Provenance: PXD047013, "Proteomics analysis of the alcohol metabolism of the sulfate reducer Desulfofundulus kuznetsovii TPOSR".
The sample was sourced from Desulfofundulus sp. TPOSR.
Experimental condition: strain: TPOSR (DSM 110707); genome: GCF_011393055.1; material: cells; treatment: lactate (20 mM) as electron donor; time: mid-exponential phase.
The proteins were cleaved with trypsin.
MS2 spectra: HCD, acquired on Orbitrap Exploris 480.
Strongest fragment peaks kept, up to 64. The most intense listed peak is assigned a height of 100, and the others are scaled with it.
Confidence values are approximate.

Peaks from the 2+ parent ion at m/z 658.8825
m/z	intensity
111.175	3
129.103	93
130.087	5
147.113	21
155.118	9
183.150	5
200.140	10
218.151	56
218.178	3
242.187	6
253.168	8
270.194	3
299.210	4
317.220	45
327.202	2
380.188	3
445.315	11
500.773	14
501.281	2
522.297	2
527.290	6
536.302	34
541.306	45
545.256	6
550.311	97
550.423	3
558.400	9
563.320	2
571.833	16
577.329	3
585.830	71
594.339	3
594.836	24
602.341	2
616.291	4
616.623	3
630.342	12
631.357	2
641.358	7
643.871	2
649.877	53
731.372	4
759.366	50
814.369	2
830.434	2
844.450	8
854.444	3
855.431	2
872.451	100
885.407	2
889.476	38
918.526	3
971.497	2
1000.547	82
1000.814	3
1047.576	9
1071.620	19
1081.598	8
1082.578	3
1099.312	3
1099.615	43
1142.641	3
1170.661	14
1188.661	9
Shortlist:
1) LRESGSELKVAK 0.99
Modifications: none | Chemical formula: C56H101N17O19 | Error: +3.4 ppm | Intensity explained: 80% | Bond coverage: 8 of 11 | Source protein: Large ribosomal subunit protein uL10 (rplJ, A0A1M6LZF4) | Neutral mass: 1315.750 Da | Order not fixed by the main ion series: S4-E7
Peak annotations: 129.103 (y1-H2O) | 130.087 (y1-NH3) | 147.113 (y1) | 200.140 (y2-H2O) | 218.151 (y2) | 242.187 (int(LK)) | 253.168 (b2-NH3) | 270.194 (b2) | 299.210 (y3-H2O) | 317.220 (y3) | 380.188 (b7++) | 445.315 (y4) | 500.773 (b9++) | 541.306 (b10-H2O++) | 550.311 (b10++) | 558.400 (y5) | 585.830 (b11++) | 602.341 (y11++) | 649.877 (precursor-H2O++) | 731.372 (a7) | 759.366 (b7) | 844.450 (a8) | 854.444 (b8-H2O) | 855.431 (b8-NH3) | 872.451 (b8) | 918.526 (y9) | 1000.547 (b9) | 1047.576 (y10) | 1071.620 (a10) | 1081.598 (b10-H2O) | 1099.615 (b10) | 1170.661 (b11)